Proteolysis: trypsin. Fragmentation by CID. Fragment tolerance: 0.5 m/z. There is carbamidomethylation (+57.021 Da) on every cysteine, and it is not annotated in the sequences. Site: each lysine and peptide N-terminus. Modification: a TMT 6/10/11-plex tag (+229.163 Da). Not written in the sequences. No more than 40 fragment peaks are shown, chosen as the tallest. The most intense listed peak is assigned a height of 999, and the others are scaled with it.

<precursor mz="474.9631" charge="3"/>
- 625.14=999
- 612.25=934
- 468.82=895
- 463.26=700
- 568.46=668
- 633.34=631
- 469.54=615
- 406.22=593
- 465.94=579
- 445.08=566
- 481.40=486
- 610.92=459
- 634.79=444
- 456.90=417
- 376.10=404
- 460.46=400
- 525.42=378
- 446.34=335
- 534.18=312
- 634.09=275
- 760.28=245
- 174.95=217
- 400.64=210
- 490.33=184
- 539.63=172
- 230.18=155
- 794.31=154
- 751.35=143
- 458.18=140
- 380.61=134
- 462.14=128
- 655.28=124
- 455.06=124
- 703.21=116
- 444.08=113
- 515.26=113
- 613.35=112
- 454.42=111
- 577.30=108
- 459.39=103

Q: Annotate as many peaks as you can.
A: 174.95 [y1]; 406.22 [b5++]; 444.08 [y4]; 445.08 [b2]; 455.06 [b6++]; 468.82 [parent-H2O+++]; 515.26 [y5]; 539.63 [b8++]; 568.46 [b9++]; 612.25 [y6]; 613.35 [y6 isotope]; 625.14 [b10++]; 655.28 [b4]; 751.35 [y7-NH3]

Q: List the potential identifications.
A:
* TNPIRPAVGLR [0.99]

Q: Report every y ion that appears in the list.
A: y1, y4, y5 and y6.